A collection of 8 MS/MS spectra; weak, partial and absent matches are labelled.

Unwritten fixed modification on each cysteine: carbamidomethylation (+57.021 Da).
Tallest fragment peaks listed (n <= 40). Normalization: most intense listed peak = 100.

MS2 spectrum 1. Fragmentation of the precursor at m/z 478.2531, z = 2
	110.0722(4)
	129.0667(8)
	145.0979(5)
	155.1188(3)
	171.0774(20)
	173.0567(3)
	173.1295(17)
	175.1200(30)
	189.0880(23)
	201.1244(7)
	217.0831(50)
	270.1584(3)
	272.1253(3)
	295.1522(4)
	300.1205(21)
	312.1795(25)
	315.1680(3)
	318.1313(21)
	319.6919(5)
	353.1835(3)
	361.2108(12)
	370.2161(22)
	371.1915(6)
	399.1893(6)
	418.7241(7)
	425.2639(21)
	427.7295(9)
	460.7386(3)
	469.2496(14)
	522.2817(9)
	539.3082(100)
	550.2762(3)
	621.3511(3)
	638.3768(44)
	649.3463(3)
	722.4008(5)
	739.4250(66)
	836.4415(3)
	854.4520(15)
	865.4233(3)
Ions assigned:
175.1200: y1 +R
312.1795: y2 +H
425.2639: y3 +L
539.3082: y4 +N
270.1584: y4 2+
638.3768: y5 +V
319.6919: y5 2+
739.4250: y6 +T
370.2161: y6 2+
854.4520: y7 +D
427.7295: y7 2+
217.0831: b2 +TD
318.1313: b3 +T
295.1522: y2-NH3
522.2817: y4-NH3
621.3511: y5-NH3
722.4008: y6-NH3
361.2108: y6-H2O 2+
836.4415: y7-H2O
418.7241: y7-H2O 2+
300.1205: b3-H2O
399.1893: b4-H2O
189.0880: a2
469.2496: precursor-H2O 2+
173.1295: int. TV-CO
201.1244: int. TV
315.1680: int. TVN
110.0722: imm H
Candidate: TDTVNLHR
Estimated probability: 99%
Modifications: none; Mass error: +3.5 ppm; Intensity explained: 90%; Protein match: Ras-related protein Rab-9A (RAB9A, P51151); Measured neutral mass: 954.492 Da

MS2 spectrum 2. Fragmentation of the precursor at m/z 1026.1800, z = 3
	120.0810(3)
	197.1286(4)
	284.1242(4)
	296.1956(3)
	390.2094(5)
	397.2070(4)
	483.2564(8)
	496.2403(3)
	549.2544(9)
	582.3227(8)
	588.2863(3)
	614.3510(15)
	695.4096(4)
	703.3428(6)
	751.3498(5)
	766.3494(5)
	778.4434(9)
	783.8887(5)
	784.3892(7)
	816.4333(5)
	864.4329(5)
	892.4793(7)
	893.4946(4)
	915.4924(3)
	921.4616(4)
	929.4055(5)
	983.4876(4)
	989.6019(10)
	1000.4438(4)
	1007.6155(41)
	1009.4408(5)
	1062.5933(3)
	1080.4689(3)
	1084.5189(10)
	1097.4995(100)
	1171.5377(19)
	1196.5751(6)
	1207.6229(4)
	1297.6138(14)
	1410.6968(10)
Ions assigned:
390.2094: y3 +SQR
766.3494: y6 +FND
929.4055: y7 +Y
1000.4438: y8 +A
1097.4995: y9 +P
549.2544: y9 2+
1196.5751: y10 +V
1297.6138: y11 +T
1410.6968: y12 +I
983.4876: y27 3+
784.3892: b15 2+
1080.4689: y9-NH3
197.1286: int. PV
120.0810: imm F
Candidate: KETAEAFLGHPVTN(deam)AVITVPAYFNDSQR
Estimated probability: 85%
Also possible: KETAEAFLGHPVTNAVITVPAYFNDSQR via the M+1 peak - 5%
The 1 Da shift has two readings: isotope or deamidation.
Modifications: deamidation on N14; Mass error: -3.9 ppm; Intensity explained: 48%; Protein match: Heat shock 70 kDa protein 1-like (HSPA1L, P34931); Measured neutral mass: 3075.518 Da

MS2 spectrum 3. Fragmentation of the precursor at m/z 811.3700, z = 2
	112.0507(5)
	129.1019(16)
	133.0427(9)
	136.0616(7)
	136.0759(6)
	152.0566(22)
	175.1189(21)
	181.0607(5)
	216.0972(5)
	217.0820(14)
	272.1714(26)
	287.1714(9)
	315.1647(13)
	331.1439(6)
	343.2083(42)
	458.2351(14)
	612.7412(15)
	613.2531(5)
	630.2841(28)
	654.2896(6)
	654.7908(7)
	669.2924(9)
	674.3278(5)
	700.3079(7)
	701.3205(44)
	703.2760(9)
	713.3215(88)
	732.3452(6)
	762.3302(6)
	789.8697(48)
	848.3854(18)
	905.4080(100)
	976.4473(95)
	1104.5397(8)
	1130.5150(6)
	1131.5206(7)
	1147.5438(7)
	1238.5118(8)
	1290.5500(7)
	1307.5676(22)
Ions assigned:
175.1189: y1 +R
272.1714: y2 +P
343.2083: y3 +A
458.2351: y4 +D
630.2841: y6 +GD
701.3205: y7 +A
848.3854: y8 +F
905.4080: y9 +G
976.4473: y10 +A
1147.5438: y11 +K(carb)
1307.5676: y12 +C
654.2896: y12 2+
315.1647: b4
613.2531: y6-NH3
1130.5150: y11-NH3
1290.5500: y12-NH3
700.3079: b7-NH3
287.1714: a4
331.1439: int. GLC
133.0427: imm C(cam)
654.7908: y12 2+ isotope
1131.5206: y11-NH3 isotope
Candidate: GSGLCK(carb)AGFAGDDAPR
Estimated probability: 95%
Modifications: carbamylation on K6; Mass error: -3.7 ppm; Intensity explained: 64%; Measured neutral mass: 1620.725 Da

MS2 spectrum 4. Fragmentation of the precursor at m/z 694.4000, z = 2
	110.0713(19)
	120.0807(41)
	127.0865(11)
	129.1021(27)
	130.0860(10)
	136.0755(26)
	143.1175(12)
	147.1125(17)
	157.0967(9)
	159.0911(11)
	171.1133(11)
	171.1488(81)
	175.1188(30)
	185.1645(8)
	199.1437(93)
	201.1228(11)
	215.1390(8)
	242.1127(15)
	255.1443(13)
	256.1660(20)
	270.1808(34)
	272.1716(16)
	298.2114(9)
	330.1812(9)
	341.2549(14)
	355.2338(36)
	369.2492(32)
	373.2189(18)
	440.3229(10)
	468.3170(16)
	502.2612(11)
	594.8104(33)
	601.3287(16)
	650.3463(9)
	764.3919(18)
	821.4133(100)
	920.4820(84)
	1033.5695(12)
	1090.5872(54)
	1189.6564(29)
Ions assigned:
175.1188: y1 +R
272.1716: y2 +P
373.2189: y3 +T
502.2612: y4 +E
601.3287: y5 +V
764.3919: y6 +Y
821.4133: y7 +G
920.4820: y8 +V
1033.5695: y9 +I
1090.5872: y10 +G
1189.6564: y11 +V
199.1437: b2 +VV
298.2114: b3 +V
355.2338: b4 +G
468.3170: b5 +I
255.1443: y2-NH3
171.1488: a2
440.3229: a5
129.1021: int. VG-CO
143.1175: int. GI-CO
157.0967: int. VG
171.1133: int. GI
256.1660: int. VVG
270.1808: int. VGI
369.2492: int. VVGI
136.0755: imm Y
Candidate: VVVGIVGYVETPR
Estimated probability: 99%
Modifications: none; Mass error: -1.2 ppm; Intensity explained: 79%; Protein match: Large ribosomal subunit protein uL3 (RPL3, P39023); Measured neutral mass: 1386.785 Da

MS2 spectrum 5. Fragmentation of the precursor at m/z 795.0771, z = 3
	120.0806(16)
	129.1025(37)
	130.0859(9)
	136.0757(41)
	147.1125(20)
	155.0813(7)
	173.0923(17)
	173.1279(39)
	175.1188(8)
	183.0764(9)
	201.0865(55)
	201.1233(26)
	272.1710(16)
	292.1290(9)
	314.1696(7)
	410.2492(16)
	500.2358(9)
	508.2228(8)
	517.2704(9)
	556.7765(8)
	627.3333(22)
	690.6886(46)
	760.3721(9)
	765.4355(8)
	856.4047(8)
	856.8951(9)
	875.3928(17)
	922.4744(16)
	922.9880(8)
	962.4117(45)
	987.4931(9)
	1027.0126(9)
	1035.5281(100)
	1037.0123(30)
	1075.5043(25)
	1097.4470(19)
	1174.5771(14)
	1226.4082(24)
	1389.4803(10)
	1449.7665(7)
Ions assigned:
147.1125: y1 +K
1449.7665: y12
922.4744: y16 2+
1035.5281: y18 2+ +PE
690.6886: y18 3+
201.0865: b2 +EA
314.1696: b3 +I
129.1025: y1-H2O
130.0859: y1-NH3
1027.0126: y18-NH3 2+
183.0764: b2-H2O
173.0923: a2
136.0757: imm Y
Candidate: EAIPEGSHIKDNEQALYELVK
Estimated probability: 90%
Modifications: none; Mass error: +1.2 ppm; Intensity explained: 47%; Protein match: Mesoderm induction early response protein 1 (MIER1, Q8N108); Measured neutral mass: 2382.209 Da

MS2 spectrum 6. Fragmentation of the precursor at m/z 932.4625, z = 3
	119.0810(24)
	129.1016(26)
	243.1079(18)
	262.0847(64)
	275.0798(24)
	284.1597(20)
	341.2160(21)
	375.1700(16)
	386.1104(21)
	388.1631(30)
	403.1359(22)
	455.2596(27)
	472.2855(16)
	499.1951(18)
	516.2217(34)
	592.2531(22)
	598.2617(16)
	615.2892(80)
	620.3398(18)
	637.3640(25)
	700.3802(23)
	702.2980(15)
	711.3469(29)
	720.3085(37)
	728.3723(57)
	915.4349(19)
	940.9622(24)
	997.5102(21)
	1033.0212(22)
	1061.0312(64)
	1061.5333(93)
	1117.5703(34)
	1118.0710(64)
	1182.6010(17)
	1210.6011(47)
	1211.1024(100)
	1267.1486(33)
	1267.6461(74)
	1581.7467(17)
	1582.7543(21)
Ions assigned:
1582.7543: y14
940.9622: y17 2+ +AQV
997.5102: y18 2+ +I
1033.0212: y19 2+ +A
1061.5333: y20 2+ +G
1118.0710: y21 2+ +L
1182.6010: y22 2+ +E
1211.1024: y23 2+ +G
1267.6461: y24 2+ +L
262.0847: b2 +TC
375.1700: b3 +L
Candidate: TCLGELGAIAQVHAEN(deam)GDIIAQEQTR
Estimated probability: 45%
Also possible: TCLGELGAIAQVHAENGDIIAQ(deam)EQTR - 20%; TCLGELGAIAQVHAENGDIIAQEQ(deam)TR - 15%; TCLGELGAIAQ(deam)VHAENGDIIAQEQTR - 5%
The doubt is over which residue is modified.
Protein match: Dihydropyrimidinase-related protein 3 (DPYSL3, Q14195); Measured neutral mass: 2794.366 Da

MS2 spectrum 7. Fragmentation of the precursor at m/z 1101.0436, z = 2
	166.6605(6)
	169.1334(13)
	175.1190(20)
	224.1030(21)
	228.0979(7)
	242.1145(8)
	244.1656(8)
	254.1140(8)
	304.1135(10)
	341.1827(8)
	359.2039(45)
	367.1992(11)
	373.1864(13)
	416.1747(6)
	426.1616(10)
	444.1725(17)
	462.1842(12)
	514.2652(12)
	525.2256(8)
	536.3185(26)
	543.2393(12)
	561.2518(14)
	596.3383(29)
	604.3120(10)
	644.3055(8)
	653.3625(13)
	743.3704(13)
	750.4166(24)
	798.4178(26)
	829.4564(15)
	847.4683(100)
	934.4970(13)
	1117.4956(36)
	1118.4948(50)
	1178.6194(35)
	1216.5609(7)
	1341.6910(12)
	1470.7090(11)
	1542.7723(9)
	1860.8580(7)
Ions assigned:
244.1656: y2 +PK
596.3383: y6
653.3625: y7 +G
750.4166: y8 +P
847.4683: y9 +P
934.4970: y10 +S
1178.6194: y12 +PF
1341.6910: y13 +Y
1470.7090: y14 +E
304.1135: b3 +SES
462.1842: b5 +SA
561.2518: b6 +V
829.4564: y9-H2O
444.1725: b5-H2O
543.2393: b6-H2O
Candidate: SESSAVVAEYPFSPPGPPGTPK
Estimated probability: 99%
Modifications: none; Mass error: +1.7 ppm; Intensity explained: 45%; Protein match: Titin (TTN, Q8WZ42); Measured neutral mass: 2200.073 Da

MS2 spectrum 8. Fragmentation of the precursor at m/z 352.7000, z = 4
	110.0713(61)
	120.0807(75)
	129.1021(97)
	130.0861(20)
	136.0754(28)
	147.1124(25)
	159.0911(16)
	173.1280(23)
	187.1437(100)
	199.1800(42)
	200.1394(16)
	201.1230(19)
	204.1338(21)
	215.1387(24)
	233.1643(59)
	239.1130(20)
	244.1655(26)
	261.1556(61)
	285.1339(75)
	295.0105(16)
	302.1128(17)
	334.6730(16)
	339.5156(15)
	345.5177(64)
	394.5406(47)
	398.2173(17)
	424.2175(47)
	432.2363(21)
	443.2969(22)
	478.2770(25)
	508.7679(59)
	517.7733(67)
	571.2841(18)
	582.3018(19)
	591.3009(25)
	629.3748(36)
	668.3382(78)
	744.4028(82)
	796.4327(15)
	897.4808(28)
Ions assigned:
147.1124: y1 +K
204.1338: y2 +G
261.1556: y3 +G
424.2175: y4 +Y
571.2841: y5 +F
668.3382: y6 +P
334.6730: y6 2+
796.4327: y7 +K
897.4808: y8 +T
517.7733: y9 2+ +H
345.5177: y9 3+
394.5406: y10 3+ +F
432.2363: y11 3+ +I
129.1021: y1-H2O
130.0861: y1-NH3
508.7679: y9-H2O 2+
582.3018: y10-H2O 2+
199.1800: a2
239.1130: int. HT
285.1339: int. FH
398.2173: int. IFH
110.0713: imm H
120.0807: imm F
136.0754: imm Y
Candidate: IIFHTKPFYGGK
Estimated probability: 99%
Modifications: none; Mass error: -0.1 ppm; Intensity explained: 66%; Protein match: Oxysterol-binding protein-related protein 9 (OSBPL9, Q96SU4); Measured neutral mass: 1406.771 Da

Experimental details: The sample is from Homo sapiens. Fragmentation: HCD.